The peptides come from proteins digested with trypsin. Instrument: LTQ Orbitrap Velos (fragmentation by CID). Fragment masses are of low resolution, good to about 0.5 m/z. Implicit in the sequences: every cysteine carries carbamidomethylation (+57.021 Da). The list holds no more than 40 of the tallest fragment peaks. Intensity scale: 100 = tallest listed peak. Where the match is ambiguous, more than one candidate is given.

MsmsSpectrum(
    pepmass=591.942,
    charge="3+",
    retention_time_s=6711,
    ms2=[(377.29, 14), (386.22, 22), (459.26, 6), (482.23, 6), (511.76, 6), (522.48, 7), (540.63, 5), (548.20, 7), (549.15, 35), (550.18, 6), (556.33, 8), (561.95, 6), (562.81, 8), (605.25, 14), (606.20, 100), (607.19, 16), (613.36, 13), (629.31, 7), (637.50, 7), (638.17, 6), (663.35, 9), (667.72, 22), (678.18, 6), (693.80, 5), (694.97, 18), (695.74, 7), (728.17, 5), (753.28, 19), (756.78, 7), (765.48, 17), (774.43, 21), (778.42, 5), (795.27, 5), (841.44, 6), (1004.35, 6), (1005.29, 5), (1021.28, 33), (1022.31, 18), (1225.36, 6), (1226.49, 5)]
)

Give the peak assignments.
386.22 (y3); 549.15 (y4); 606.20 (y5); 753.28 (y6); 377.29 (y6++); 556.33 (y9++); 774.43 (y12++); 663.35 (b5); 778.42 (b6); 1021.28 (b8); 1225.36 (b10); 613.36 (b10++); 694.97 (b11++); 795.27 (b13++); 765.48 (y12-H2O++); 482.23 (b4-H2O); 1004.35 (b8-NH3); 550.18 (y4 iso1); 607.19 (y5 iso1); 1005.29 (b8-NH3 iso1); 1022.31 (b8 iso1); 1226.49 (b10 iso1)

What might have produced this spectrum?
LISWYDNEFGYSNR[+10.0083] (0.99)

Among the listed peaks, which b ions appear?
b5, b6, b8, b10, b11 and b13.

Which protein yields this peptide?
Glyceraldehyde-3-phosphate dehydrogenase (GAPDH, P04406), residues 310 to 323.

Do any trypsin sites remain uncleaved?
Count: 0.